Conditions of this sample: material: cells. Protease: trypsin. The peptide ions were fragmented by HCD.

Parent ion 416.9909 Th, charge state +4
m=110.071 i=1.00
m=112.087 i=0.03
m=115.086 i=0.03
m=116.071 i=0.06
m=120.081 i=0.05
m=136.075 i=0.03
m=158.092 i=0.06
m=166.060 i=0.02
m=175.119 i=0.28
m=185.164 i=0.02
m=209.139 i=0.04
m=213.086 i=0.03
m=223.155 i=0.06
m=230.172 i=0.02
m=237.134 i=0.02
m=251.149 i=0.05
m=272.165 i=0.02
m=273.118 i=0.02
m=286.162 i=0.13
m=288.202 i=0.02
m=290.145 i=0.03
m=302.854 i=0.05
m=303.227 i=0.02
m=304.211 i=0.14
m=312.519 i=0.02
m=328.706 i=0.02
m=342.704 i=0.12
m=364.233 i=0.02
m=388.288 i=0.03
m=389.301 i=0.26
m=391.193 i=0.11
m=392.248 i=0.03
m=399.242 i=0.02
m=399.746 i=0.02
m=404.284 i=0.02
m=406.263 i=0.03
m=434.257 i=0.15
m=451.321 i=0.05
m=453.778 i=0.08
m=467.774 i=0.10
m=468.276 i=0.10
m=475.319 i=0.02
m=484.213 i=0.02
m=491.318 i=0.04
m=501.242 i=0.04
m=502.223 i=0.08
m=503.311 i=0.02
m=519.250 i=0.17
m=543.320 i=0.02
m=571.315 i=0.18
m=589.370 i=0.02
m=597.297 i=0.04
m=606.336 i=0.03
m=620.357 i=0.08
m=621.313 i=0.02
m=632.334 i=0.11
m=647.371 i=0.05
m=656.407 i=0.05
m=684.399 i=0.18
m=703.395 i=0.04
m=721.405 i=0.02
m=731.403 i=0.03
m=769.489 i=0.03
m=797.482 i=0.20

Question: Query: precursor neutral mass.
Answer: It is 1663.934 Da, since (m/z − 1.00728) × 4 gives that value.

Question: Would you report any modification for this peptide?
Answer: Yes. Reportable: a TMTpro tag on the N-terminus.

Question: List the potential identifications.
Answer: (tmtpro)-EHLIHVLQTDR
Probability correct: 0.99
Alternative assignments: nothing close

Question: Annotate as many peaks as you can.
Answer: 175.119 = y_1, 290.145 = y_2, 391.193 = y_3, 519.250 = y_4, 632.334 = y_5, 731.403 = y_6, 434.257 = b_1, 571.315 = b_2, 286.162 = b_2++, 684.399 = b_3, 342.704 = b_3++, 797.482 = b_4, 399.242 = b_4++, 467.774 = b_5++, 158.092 = y_1-NH3, 273.118 = y_2-NH3, 501.242 = y_4-H2O, 502.223 = y_4-NH3, 406.263 = a_1, 543.320 = a_2, 656.407 = a_3, 769.489 = a_4, 209.139 = int. HV-CO, 223.155 = int. HL-CO, 237.134 = int. HV, 251.149 = int. HL, 364.233 = int. HLI, 110.071 = imm(H), 112.087 = imm(R-NH3), 468.276 = b_5++ 13C